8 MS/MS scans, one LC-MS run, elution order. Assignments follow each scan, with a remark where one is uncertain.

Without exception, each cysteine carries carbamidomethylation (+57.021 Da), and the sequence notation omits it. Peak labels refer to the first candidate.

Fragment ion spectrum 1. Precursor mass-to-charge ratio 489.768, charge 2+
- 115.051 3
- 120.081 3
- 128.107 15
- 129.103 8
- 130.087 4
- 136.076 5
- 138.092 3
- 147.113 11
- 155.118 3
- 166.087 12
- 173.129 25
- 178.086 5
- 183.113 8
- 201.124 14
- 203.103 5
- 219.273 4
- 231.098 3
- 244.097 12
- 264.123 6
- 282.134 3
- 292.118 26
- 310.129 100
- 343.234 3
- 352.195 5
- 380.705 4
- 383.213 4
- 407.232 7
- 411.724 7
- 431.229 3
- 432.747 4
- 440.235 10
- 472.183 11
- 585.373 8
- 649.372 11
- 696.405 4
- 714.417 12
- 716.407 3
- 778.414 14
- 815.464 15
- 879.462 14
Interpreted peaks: 147.113 y1 +K | 407.232 y3 +M[+15.9949]L | 649.372 y4 +K[+114.0429] | 778.414 y5 +E | 879.462 y6 +T | 440.235 y6(2+) | 201.124 b2 +VT | 129.103 y1-18 | 130.087 y1-17 | 343.234 y3-64 | 585.373 y4-64 | 714.417 y5-64 | 380.705 y5-18(2+) | 815.464 y6-64 | 431.229 y6-18(2+) | 183.113 b2-18 | 173.129 a2
Rank 1: VTEK[+114.0429]M[+15.9949]LK - 99%
Stretches of unproven order: M5-L6

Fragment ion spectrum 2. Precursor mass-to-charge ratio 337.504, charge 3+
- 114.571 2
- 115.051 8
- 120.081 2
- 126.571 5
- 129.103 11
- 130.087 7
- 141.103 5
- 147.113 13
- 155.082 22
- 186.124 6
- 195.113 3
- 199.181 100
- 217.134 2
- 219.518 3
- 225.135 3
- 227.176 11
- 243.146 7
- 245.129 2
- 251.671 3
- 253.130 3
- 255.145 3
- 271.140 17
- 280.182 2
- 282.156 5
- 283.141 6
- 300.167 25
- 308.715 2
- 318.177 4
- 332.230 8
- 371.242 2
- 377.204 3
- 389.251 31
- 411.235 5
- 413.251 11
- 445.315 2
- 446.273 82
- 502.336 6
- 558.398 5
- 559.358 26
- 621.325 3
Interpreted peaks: 147.113 y1 +K | 377.204 y3 +TE | 621.325 y5 +PF | 129.103 y1-18 | 130.087 y1-17 | 120.081 imm F
Rank 1: K[+114.0429]M[+15.9949]PFTEK - 90%
Stretches of unproven order: K1-M2, P3-F4, T5-E6

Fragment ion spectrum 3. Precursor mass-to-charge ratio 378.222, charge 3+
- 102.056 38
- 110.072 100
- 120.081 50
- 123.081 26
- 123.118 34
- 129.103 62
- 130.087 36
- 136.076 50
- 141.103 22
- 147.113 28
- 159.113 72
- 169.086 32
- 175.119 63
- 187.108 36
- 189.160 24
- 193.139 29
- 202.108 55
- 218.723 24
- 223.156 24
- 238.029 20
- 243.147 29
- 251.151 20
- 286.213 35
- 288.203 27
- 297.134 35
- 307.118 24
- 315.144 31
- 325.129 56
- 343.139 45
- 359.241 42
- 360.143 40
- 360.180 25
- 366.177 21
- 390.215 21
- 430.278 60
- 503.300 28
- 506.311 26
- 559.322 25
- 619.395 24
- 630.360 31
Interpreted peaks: 175.119 y1 +R | 288.203 y2 +I | 359.241 y3 +A | 430.278 y4 +A | 559.322 y5 +E | 630.360 y6 +A | 390.215 b2 +K[+114.0429]F | 503.300 b3 +L | 243.147 b3-18(2+) | 102.056 imm E | 120.081 imm F
Rank 1: K[+114.0429]FLAEAAIR - 99%
Stretches of unproven order: K1-F2

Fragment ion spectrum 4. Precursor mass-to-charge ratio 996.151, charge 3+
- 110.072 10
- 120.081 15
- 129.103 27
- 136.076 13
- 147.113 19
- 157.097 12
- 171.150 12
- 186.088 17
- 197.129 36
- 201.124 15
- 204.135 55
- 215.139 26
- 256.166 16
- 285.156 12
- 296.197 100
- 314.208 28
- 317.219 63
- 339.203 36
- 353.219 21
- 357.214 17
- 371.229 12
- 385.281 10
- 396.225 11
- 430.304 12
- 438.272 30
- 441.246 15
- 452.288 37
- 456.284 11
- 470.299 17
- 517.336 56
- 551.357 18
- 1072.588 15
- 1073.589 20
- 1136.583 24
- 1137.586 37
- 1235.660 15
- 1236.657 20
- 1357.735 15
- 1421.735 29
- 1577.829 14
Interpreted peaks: 1235.660 y10 | 1577.829 y13 +VNE | 357.214 y2-17 | 470.299 y3-17 | 120.081 imm F | 1236.657 y10 M+1
Rank 1: M[+15.9949]TCQEFIANLQGVNEGVDFSKDLLK[+114.0429] - 50% or another sequence or form - 50%
Another precursor seems to contribute: ITVVGVGQVGM[+15.9949]ACAISILGK, charge 2, m/z 995.05; its peaks: 147.113 y1 | 204.135 y2 | 215.139 b2 | 314.208 b3 | 317.219 y3 | 430.304 y4 | 517.336 y5 | 1136.583 y11

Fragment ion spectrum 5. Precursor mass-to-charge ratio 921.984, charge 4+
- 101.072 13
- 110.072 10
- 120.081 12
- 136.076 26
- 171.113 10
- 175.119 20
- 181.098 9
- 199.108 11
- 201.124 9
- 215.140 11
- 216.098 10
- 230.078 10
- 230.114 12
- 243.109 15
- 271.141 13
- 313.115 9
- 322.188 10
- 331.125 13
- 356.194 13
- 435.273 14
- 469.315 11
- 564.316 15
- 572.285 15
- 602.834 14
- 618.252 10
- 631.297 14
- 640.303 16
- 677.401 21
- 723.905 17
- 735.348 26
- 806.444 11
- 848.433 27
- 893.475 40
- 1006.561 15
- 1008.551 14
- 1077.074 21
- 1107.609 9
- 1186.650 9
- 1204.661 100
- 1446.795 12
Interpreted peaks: 175.119 y1 +R | 322.188 y2 +F | 435.273 y3 +L | 564.316 y4 +E | 677.401 y5 +I | 806.444 y6 +E | 893.475 y7 +S | 1006.561 y8 +L | 1107.609 y9 +T | 1204.661 y10 +P | 602.834 y10(2+) | 1446.795 y11 +K[+114.0429] | 723.905 y11(2+) | 572.285 b5 | 735.348 b6 +Y | 848.433 b7 +I | 640.303 b11(2+) | 1186.650 y10-18 | 631.297 b11-18(2+) | 171.113 int PT-28 | 181.098 int PT-18 | 199.108 int PT | 201.124 int TV | 215.140 int IT | 216.098 int TN | 230.078 int ND | 230.114 int QT | 243.109 int NQ | 313.115 int TND-18 | 331.125 int TND | 356.194 int NQL | 469.315 int LLK[+114.0429] | 101.072 imm Q | 110.072 imm H | 120.081 imm F | 136.076 imm Y
Rank 1: IASHYYITNDTVQTYNQLLK[+114.0429]PTLSEIELFR - 99%
Stretches of unproven order: I1-Y5, T8-T11, V12-L19

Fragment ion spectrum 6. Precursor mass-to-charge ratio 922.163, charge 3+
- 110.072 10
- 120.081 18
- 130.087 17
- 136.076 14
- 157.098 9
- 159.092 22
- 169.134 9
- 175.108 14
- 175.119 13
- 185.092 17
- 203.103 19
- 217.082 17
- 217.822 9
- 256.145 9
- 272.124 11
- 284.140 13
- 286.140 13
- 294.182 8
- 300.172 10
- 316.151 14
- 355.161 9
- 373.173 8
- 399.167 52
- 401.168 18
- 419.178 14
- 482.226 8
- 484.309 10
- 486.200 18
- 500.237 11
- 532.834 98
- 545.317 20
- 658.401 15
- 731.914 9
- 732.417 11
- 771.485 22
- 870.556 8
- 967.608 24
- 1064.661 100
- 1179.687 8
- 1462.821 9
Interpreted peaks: 175.119 y1 +R | 545.317 y3 +QK[+114.0429] | 658.401 y4 +I | 771.485 y5 +L | 870.556 y6 +V | 967.608 y7 +P | 484.309 y7(2+) | 1064.661 y8 +P | 532.834 y8(2+) | 1179.687 y9 +D | 1462.821 y11 +PW | 731.914 y11(2+) | 203.103 b2 +TT | 419.178 b4 +SE | 185.092 b2-18 | 272.124 b3-18 | 401.168 b4-18 | 500.237 b5-18 | 175.108 a2 | 217.082 int SE | 256.145 int PW-28 | 284.140 int PW | 286.140 int IDG | 294.182 int PPV | 300.172 int WL | 316.151 int SEV | 373.173 int DGLS | 399.167 int PWD | 486.200 int SPWD | 159.092 imm W | 732.417 y11(2+) M+1
Rank 1: TTSEVWLIDGLSPWDPPVLIQK[+114.0429]R - 99%
Stretches of unproven order: S3-E4, V5-S12, P13-W14, Q21-K22

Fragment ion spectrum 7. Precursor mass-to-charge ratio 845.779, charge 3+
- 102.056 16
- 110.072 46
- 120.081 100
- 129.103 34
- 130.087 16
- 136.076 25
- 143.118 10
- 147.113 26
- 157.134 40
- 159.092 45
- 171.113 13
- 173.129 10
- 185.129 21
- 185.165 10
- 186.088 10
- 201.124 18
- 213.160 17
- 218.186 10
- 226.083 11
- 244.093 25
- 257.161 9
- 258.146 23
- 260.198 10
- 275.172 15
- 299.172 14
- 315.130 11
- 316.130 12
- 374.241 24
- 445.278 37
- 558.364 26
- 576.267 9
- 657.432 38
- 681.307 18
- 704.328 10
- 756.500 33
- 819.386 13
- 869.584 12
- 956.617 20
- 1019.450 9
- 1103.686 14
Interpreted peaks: 147.113 y1 +K | 260.198 y2 +I | 374.241 y3 +N | 445.278 y4 +A | 558.364 y5 +L | 657.432 y6 +V | 756.500 y7 +V | 869.584 y8 +L | 956.617 y9 +S | 1103.686 y10 +F | 258.146 b2 +KE | 704.328 b6 | 1019.450 b8 +WE | 681.307 b11(2+) +VNE | 129.103 y1-18 | 130.087 y1-17 | 157.134 int IA-28 | 173.129 int SL-28 | 185.129 int IA | 185.165 int LV-28 | 186.088 int AN | 201.124 int SL | 213.160 int LV | 226.083 int NE-18 | 244.093 int NE | 299.172 int LAN | 315.130 int NEA | 316.130 int WE | 102.056 imm E | 120.081 imm F | 159.092 imm W
Rank 1: KEDIAM[+15.9949]WEVNEAFSLVVLANIK - 99%
Stretches of unproven order: K1-E2, D3-M6, W7-E8, V9-E11

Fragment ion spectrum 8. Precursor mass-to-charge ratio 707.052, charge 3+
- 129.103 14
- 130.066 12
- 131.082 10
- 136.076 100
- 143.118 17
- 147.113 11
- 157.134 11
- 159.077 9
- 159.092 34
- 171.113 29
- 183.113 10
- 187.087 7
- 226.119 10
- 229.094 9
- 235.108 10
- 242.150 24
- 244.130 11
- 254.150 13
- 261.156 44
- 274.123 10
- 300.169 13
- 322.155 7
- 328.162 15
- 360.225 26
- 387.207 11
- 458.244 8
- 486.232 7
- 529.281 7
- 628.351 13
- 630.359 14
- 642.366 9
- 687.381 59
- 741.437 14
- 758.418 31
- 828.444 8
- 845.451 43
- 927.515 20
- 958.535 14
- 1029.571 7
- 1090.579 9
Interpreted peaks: 147.113 y1 +K | 261.156 y2 +N | 131.082 y2(2+) | 360.225 y3 +V | 630.359 y6 +GNV | 687.381 y7 +G | 758.418 y8 +A | 845.451 y9 +S | 958.535 y10 +L | 1029.571 y11 +A | 171.113 b2 +VA | 242.150 b3 +A | 628.351 b6 +LCL | 741.437 b7 +L | 927.515 b8 +W | 1090.579 b9 +Y | 129.103 y1-18 | 244.130 y2-17 | 143.118 a2 | 159.077 int SA | 229.094 int GGN | 235.108 int YA | 274.123 int LC | 328.162 int GGNV | 387.207 int LCL | 458.244 int ALCL | 136.076 imm Y | 159.092 imm W
Rank 1: VAALCLLWYALSAGGNVVNK - 99%
Stretches of unproven order: V1-A2, L4-L6, G15-V17

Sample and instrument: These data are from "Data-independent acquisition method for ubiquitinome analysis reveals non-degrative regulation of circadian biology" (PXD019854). Sample from Homo sapiens. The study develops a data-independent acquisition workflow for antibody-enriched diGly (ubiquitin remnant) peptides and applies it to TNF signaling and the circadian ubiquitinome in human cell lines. Lysis in SDC buffer, reduction/alkylation, trypsin/LysC digestion; basic reversed-phase fractionation into 96 fractions concatenated into pools; K-ε-GG antibody diGly enrichment; nanoLC (50 cm C18) on Q Exactive HF-X, DDA Top12 HCD for library. Experimental condition: strain: U2OS; material: cells; treatment: MG132 (proteasome inhibitor); dose: 10 µM; time: 4 h; medium: DMEM with 10% fetal bovine serum; extract: diGly (K-ε-GG) antibody enrichment; fraction: pool P1. Digest: trypsin. Fragmentation: HCD.